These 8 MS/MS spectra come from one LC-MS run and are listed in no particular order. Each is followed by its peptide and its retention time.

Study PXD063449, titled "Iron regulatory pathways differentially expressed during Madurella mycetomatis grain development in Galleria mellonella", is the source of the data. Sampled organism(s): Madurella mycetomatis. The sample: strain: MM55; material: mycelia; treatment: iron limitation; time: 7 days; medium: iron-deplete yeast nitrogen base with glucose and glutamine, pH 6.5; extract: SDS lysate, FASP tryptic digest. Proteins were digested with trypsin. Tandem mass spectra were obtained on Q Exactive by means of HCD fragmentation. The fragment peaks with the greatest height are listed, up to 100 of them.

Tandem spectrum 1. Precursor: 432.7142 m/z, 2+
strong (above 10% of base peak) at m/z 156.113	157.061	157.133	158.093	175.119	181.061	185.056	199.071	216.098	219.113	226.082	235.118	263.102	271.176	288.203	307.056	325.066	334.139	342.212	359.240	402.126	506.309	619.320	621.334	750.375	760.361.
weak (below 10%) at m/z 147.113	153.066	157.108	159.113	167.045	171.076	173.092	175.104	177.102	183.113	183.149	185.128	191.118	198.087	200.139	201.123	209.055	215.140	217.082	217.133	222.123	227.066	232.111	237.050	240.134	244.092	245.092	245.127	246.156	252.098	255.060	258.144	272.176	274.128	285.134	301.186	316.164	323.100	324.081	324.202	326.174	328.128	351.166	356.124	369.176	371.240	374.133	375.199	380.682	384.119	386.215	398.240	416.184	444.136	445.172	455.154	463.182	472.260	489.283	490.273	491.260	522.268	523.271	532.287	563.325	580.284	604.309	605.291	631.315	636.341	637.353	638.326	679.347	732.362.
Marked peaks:
- 175.12: y1
- 288.20: y2
- 359.24: y3
- 506.31: y4
- 621.33: y5
- 750.38: y6
- 244.09: b2
- 157.11: y1-H2O
- 158.09: y1-NH3
- 271.18: y2-NH3
- 342.21: y3-NH3
- 489.28: y4-NH3
- 604.31: y5-NH3
- 732.36: y6-H2O
- 226.08: b2-H2O
- 227.07: b2-NH3
- 216.10: a2
- 157.13: internal-AI-CO
- 185.13: internal-AI
- 191.12: internal-FA-CO
- 219.11: internal-FA
- 263.10: internal-DF
- 334.14: internal-DFA
- 463.18: internal-EDFA
Best match: NEDFAIR
Match confidence: 99%
Retention time: 26.5 min

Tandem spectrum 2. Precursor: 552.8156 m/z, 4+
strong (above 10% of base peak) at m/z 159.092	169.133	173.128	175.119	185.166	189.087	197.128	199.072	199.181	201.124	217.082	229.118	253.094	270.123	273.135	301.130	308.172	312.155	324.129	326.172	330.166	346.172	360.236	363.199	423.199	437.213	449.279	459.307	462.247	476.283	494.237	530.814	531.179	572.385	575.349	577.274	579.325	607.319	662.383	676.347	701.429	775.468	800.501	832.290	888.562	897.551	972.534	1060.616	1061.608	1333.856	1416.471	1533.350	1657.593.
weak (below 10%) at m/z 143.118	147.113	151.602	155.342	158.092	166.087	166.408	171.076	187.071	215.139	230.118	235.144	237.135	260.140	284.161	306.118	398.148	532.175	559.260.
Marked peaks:
- 175.12: y1
- 360.24: y3
- 459.31: y4
- 572.39: y5
- 701.43: y6
- 800.50: y7
- 897.55: y8
- 449.28: y8²⁺
- 1060.62: y9
- 530.81: y9²⁺
- 308.17: b3
- 423.20: b4
- 494.24: b5
- 607.32: b6
- 158.09: y1-NH3
- 143.12: a2
- 579.33: a6
- 312.16: internal-LTD-H2O
- 324.13: internal-HDA
- 326.17: internal-PVE
- 330.17: internal-LTD
- 437.21: internal-HDAI
Best match: AVHDAILTDLVYPVEIVGKR
Match confidence: 99%
Retention time: 65.8 min

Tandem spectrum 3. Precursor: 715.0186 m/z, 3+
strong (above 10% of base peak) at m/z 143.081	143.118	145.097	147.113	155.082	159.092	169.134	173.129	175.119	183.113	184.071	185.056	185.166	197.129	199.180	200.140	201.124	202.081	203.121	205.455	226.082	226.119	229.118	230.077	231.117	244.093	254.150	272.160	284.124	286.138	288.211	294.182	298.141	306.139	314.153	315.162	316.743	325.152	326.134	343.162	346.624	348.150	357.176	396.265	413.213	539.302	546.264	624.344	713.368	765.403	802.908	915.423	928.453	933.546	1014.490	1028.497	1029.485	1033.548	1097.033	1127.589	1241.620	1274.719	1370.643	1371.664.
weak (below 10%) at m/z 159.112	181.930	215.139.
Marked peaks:
- 175.12: y1
- 539.30: y4
- 713.37: y6
- 915.42: y8
- 1014.49: y9
- 1127.59: y10
- 1241.62: y11
- 1370.64: y12
- 230.08: b2
- 343.16: b3
- 325.15: b3-H2O
- 326.13: b3-NH3
- 202.08: a2
- 315.16: a3
- 357.18: internal-ENL
Best match: NDIMVTVENLVSDSSQHVR
Match confidence: 99%
Retention time: 74.3 min

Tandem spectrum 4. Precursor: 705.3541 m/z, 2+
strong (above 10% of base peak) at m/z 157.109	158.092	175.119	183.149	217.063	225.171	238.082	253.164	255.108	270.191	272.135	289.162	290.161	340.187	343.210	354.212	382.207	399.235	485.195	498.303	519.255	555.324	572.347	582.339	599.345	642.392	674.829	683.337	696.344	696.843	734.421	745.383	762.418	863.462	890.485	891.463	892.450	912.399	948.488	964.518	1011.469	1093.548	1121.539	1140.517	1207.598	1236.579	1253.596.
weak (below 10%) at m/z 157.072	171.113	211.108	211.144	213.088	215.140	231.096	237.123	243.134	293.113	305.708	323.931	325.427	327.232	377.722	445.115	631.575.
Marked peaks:
- 175.12: y1
- 289.16: y2
- 519.26: y4
- 912.40: y7
- 1011.47: y8
- 1140.52: y9
- 1253.60: y10
- 270.19: b2
- 399.24: b3
- 498.30: b4
- 599.35: b5
- 762.42: b6
- 891.46: b7
- 1121.54: b9
- 157.11: y1-H2O
- 158.09: y1-NH3
- 272.14: y2-NH3
- 1236.58: y10-NH3
- 253.16: b2-NH3
- 382.21: b3-NH3
- 745.38: b6-NH3
- 734.42: a6
- 863.46: a7
- 1093.55: a9
- 696.34: parent-H2O²⁺
- 696.84: parent-NH3²⁺
- 213.09: internal-ET-H2O
- 215.14: internal-LE-CO
- 231.10: internal-ET
- 243.13: internal-LE
- 293.11: internal-YE
Best match: RLEVTYETENR
Match confidence: 99%
Retention time: 21.7 min

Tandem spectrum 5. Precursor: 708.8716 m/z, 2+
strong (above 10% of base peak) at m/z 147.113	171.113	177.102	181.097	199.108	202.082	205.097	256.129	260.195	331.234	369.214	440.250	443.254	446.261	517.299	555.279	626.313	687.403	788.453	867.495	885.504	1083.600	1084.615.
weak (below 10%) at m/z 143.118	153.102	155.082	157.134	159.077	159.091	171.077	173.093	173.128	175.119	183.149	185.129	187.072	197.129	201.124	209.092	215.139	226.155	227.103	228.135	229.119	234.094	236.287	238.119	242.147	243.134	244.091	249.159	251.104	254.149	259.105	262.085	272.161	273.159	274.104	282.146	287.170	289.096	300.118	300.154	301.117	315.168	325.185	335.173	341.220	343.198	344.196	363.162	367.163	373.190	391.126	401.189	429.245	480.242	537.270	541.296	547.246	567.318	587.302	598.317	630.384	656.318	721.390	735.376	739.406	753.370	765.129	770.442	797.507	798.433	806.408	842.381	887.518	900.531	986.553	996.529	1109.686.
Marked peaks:
- 147.11: y1
- 260.20: y2
- 331.23: y3
- 446.26: y4
- 517.30: y5
- 630.38: y6
- 687.40: y7
- 788.45: y8
- 885.50: y9
- 443.25: y9²⁺
- 986.55: y10
- 1083.60: y11
- 205.10: b2
- 770.44: y8-H2O
- 867.50: y9-H2O
- 598.32: y12-NH3²⁺
- 177.10: a2
- 143.12: internal-GL-CO
- 157.13: internal-LA-CO
- 159.08: internal-TG
- 171.11: internal-GL
- 181.10: internal-PT-H2O
- 185.13: internal-LA
- 187.07: internal-AN(+0.98)
- 199.11: internal-PT
- 209.09: internal-EP-H2O
- 227.10: internal-EP
- 238.12: internal-PTG-H2O
- 254.15: internal-TGL-H2O
- 256.13: internal-PTG
- 272.16: internal-TGL
- 282.15: internal-TPT-H2O
- 300.15: internal-TPT
- 343.20: internal-TGLA
- 369.21: internal-PTGL
- 440.25: internal-PTGLA
- 555.28: internal-PTGLAN(+0.98)
- 567.32: internal-PTPTGL
Best match: GFEPTPTGLAN(+0.98)ALK
Match confidence: 99%
Retention time: 50.2 min

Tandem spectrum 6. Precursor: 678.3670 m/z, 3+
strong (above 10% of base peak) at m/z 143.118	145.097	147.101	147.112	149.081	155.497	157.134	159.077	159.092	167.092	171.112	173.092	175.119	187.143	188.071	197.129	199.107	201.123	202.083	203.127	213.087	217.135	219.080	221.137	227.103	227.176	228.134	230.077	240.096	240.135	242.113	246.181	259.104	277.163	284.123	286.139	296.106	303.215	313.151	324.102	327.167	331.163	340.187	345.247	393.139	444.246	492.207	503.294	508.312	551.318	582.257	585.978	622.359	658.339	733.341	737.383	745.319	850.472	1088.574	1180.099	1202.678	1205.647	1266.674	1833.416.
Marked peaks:
- 147.11: y1
- 246.18: y2
- 345.25: y3
- 508.31: y4
- 622.36: y5
- 737.38: y6
- 850.47: y7
- 1205.65: y10
- 173.09: b2
- 331.16: b4
- 444.25: b5
- 658.34: b7
- 242.11: b3-H2O
- 313.15: b4-H2O
- 145.10: a2
- 286.14: internal-VDA
- 393.14: internal-N(+0.98)NY
- 492.21: internal-N(+0.98)NYV
Best match: TASAIVDAVVQQIN(+0.98)NYVVK
Match confidence: 95%
Retention time: 74.9 min

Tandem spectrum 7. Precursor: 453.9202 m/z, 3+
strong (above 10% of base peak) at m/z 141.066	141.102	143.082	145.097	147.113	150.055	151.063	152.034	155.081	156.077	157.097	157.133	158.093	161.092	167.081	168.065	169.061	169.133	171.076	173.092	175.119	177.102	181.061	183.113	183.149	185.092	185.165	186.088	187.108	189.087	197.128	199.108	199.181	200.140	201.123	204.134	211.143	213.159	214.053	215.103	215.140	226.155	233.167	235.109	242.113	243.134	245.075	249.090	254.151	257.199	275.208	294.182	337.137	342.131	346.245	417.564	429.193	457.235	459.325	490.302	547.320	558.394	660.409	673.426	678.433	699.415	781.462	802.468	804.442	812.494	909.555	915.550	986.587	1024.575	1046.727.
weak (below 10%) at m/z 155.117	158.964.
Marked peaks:
- 147.11: y1
- 275.21: y2
- 346.25: y3
- 459.33: y4
- 558.39: y5
- 673.43: y6
- 802.47: y7
- 915.55: y8
- 986.59: y9
- 186.09: b2
- 257.20: y2-H2O
- 169.06: b2-NH3
- 158.09: a2
Best match: GQSTALEDVLAKK
Match confidence: 99%
Retention time: 31.5 min

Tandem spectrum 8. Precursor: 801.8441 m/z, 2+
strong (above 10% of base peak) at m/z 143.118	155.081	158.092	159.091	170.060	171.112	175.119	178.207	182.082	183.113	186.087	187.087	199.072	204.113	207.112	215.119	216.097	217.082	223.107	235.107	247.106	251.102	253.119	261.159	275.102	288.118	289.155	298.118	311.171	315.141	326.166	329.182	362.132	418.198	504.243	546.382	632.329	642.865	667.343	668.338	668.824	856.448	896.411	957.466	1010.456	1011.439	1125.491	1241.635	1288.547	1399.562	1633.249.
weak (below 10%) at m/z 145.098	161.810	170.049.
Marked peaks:
- 175.12: y1
- 667.34: y5
- 896.41: y8
- 1010.46: y9
- 1125.49: y10
- 1288.55: y11
- 315.14: b2
- 158.09: y1-NH3
- 1399.56: y12-NH3
- 298.12: b2-NH3
- 159.09: W immonium
Best match: WQYDNGGDESYLR
Match confidence: 99%
Retention time: 41.8 min